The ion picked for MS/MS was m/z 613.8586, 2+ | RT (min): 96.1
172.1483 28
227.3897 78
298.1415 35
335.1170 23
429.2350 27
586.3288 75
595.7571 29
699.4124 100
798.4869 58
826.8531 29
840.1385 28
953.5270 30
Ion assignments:
ion	m/z
y6	586.33
y7	699.41
y8	798.49
b4	429.24
b3-18	298.14
ID: ESVLVLGSGPIR
Confidence: 90%
Matched intensity: 55%; Backbone bonds with an ion: 3 of 11; Protein: Carbamoyl phosphate synthase large chain (carB, Q04K48); Order not shown by the fragments: E1-L4, G7-R12

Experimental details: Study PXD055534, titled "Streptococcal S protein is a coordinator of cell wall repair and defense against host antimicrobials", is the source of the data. The material is from Streptococcus pneumoniae D39. Conditions of this sample: strain: D39; material: cell lysate; medium: C+Y medium; time: exponential phase (OD600 0.2); extract: GFP-Trap pull-down. Proteins were digested with trypsin. Measurements were performed with Orbitrap Exploris 480 as the instrument.